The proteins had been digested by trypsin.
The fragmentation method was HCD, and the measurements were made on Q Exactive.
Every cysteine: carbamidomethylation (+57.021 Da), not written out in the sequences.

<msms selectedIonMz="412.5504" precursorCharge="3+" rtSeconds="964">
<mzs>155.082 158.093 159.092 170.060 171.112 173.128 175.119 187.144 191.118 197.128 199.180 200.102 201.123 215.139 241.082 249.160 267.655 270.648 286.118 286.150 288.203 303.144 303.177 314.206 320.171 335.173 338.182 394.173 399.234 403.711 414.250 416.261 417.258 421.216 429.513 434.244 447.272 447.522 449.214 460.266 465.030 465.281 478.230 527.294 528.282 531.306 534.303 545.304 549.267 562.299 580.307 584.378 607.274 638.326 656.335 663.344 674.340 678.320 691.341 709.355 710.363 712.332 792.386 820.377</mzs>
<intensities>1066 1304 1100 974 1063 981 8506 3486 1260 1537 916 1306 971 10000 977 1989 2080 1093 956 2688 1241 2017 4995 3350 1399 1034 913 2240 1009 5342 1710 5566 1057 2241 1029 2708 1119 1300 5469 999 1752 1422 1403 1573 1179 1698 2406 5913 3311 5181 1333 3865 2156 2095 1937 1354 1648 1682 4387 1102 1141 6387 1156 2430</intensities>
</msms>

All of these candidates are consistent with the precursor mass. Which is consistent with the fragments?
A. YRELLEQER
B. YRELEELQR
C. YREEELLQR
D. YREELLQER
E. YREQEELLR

Pick B, YRELEELQR.

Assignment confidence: 99%
Ion assignments: 175.12 [y1]; 545.30 [y4]; 416.26 [y3]; 449.21 [b3]; 562.30 [b4]; 303.18 [y2]; 691.34 [b5]; 286.15 [y2-NH3]; 820.38 [b6]; 534.30 [a4]; 421.22 [a3]; 303.14 [b2-NH3]; 656.34 [y5-H2O]; 674.34 [y5]; 527.29 [y4-H2O]; 320.17 [b2]; 663.34 [a5]; 158.09 [y1-NH3]; 528.28 [y4-NH3]; 792.39 [a6]; 399.23 [y3-NH3]